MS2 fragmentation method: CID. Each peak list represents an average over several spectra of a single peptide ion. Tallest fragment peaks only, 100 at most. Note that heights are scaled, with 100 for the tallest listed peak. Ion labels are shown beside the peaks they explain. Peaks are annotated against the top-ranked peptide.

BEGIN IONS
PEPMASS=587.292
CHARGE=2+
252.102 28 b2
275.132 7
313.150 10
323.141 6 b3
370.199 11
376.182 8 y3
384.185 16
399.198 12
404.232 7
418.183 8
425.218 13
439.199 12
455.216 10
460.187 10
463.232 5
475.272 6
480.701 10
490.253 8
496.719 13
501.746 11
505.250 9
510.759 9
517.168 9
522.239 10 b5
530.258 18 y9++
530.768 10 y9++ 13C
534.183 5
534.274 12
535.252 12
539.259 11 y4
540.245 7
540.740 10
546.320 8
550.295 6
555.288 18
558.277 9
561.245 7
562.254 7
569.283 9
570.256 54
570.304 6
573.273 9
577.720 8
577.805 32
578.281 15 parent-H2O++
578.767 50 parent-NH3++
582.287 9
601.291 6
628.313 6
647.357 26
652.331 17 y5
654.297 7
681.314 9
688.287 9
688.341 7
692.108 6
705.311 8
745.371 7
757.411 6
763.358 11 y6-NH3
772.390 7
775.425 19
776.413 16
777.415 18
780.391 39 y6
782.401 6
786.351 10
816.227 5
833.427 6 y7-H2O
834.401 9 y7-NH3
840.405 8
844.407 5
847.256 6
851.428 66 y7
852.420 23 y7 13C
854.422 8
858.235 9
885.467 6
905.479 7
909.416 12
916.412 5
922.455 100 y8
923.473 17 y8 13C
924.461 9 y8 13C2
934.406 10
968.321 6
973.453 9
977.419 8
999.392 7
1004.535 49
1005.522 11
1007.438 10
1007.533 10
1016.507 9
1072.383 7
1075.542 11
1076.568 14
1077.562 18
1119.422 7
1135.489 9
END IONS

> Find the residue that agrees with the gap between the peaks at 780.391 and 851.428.
Here the gap is 71.037, a match for alanine (A) with its residue mass of 71.037.

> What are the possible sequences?
  NHAAQLYNSR, confident

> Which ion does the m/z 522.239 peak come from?
The ion at m/z 522.239 is b5, corresponding to the first 5 residues (NHAAQ), charge 1+.

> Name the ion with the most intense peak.
It is y8 at m/z 922.455: the last 8 residues (AAQLYNSR), charge 1+.